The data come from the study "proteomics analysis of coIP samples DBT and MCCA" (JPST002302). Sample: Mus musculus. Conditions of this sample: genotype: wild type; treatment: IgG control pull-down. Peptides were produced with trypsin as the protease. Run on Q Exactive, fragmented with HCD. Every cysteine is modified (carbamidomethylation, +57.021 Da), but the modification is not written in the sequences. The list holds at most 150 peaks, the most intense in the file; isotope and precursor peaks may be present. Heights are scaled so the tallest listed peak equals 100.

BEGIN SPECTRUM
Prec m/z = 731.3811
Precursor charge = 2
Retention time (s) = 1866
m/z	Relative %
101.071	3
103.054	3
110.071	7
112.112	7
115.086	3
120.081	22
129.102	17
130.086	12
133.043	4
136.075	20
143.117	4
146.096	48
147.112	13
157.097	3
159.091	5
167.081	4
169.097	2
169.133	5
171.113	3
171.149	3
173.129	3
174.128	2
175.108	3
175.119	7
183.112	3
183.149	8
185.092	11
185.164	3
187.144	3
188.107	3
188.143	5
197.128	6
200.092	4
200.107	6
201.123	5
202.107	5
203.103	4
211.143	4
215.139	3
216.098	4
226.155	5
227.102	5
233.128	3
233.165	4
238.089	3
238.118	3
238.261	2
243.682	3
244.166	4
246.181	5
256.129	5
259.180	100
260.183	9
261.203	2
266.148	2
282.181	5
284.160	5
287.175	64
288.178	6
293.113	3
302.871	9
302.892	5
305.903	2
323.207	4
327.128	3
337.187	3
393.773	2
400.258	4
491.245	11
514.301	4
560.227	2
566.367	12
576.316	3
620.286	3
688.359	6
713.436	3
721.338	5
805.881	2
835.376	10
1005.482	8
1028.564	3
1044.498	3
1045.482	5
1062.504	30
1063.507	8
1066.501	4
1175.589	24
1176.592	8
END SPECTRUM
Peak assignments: 112.112 [a1], 120.081 [imm(F)], 129.102 [y1-H2O], 130.086 [y1-NH3], 143.117 [internal IG-CO], 147.112 [y1], 171.113 [internal IG], 216.098 [internal NT], 259.180 [a2], 260.183 [a2 isotope], 287.175 [b2], 288.178 [b2 isotope], 400.258 [b3], 491.245 [y4], 514.301 [b5], 620.286 [y5], 721.338 [y6], 835.376 [y7], 1005.482 [y9], 1044.498 [y10-H2O], 1045.482 [y10-NH3], 1062.504 [y10], 1063.507 [y10 isotope], 1175.589 [y11], 1176.592 [y11 isotope]
Leading candidate: [Delta:H(2)C(2)]-LFIGGLNTETNEK [high]
Modified residues: an acetaldehyde adduct on the N-terminus | Precursor error: -2.4 ppm | Share of listed intensity explained: 55% | Bond coverage: 9 of 12 | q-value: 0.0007 | Neutral mass: 1460.748 Da | Order not shown by the fragments: L1-F2, T10-E12